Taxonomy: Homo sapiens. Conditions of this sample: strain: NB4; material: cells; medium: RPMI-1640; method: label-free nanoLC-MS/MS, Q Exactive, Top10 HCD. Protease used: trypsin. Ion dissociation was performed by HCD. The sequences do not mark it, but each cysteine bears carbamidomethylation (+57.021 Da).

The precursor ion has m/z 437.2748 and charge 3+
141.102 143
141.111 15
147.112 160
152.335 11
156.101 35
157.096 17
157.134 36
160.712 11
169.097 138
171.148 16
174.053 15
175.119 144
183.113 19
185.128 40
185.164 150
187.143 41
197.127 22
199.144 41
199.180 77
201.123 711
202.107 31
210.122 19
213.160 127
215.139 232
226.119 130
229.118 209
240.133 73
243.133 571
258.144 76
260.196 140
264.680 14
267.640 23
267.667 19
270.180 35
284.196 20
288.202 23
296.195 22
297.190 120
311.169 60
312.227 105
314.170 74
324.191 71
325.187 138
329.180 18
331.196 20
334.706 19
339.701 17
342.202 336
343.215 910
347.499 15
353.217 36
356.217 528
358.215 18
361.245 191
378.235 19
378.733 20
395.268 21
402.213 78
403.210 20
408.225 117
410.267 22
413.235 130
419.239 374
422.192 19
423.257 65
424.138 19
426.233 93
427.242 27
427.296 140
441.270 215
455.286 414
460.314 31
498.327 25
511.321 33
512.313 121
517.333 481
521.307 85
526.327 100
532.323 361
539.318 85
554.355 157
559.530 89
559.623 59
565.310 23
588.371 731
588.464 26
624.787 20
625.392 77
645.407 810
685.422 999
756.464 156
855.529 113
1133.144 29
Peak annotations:
int(AP-CO) 141.102
y1 147.112
int(GV) 157.096
int(AP) 169.097
int(VV-CO) 171.148
int(VT-H2O) 183.113
int(LV-CO) 185.164
int(VV) 199.144
int(VT) 201.123
int(LV) 213.160
a2 215.139
int(PAG) 226.119
int(APA) 240.133
b2 243.133
int(GVT) 258.144
y2 260.196
int(VVA) 270.180
int(LVV) 312.227
int(ELV-H2O) 324.191
int(PAGV) 325.187
int(AGVT) 329.180
y7-NH3++ 334.706
int(ELV) 342.202
y7++ 343.215
b3 356.217
y3 361.245
y8++ 378.733
int(PAGVT) 426.233
int(ELVV) 441.270
b4 455.286
y4 460.314
y5 517.333
int(PAGVTL) 539.318
b5 554.355
y6 588.371
b6 625.392
y7 685.422
y8 756.464
y9 855.529
Suggested sequence: IELVVAPAGVTLK
Conf.: confident, 99%
Other contenders: none in contention
Modified residues: none; Formula: C61H108N14O17; Mass error: +0.7 ppm; Matched intensity: 68%; Cleavages seen: 11 of 12; Source protein: Inosine-5'-monophosphate dehydrogenase 1 (IMPDH1, P20839); Order not shown by the fragments: I1-E2